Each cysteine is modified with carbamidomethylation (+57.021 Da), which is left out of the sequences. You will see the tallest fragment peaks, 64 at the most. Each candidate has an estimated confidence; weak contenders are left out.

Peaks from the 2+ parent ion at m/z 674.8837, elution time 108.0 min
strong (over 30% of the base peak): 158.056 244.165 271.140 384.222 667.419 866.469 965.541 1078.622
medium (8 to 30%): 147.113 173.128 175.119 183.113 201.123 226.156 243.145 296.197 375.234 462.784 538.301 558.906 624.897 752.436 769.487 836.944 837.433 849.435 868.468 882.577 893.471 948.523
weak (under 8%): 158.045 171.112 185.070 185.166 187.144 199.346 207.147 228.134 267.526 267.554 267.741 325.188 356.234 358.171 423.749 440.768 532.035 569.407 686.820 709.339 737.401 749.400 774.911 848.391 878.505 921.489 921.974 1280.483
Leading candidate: (+43.01)-NLLVNTLYTVR
Estimated probability: 99%
Chemical formula: C60H101N17O18 | Precursor mass error: +1.3 ppm | Explained intensity: 49% | Backbone bonds with an ion: 7 of 10 | Organism: Homo sapiens | Order not fixed by the main ion series: N5-L7, T9-V10
Fragment ions: 158.06 [b1] | 173.13 [int(TV-CO)] | 175.12 [y1] | 183.11 [int(TV-H2O)] | 201.12 [int(TV)] | 243.15 [a2] | 271.14 [b2] | 375.23 [y3] | 384.22 [b3] | 538.30 [y4] | 866.47 [y7] | 965.54 [y8] | 1078.62 [y9]

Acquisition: Derived from Homo sapiens. The sample: strain: NB4; material: cells; medium: RPMI-1640; method: label-free nanoLC-MS/MS, Q Exactive, Top10 HCD. Enzymatic digestion was performed using trypsin. The fragments were produced by HCD.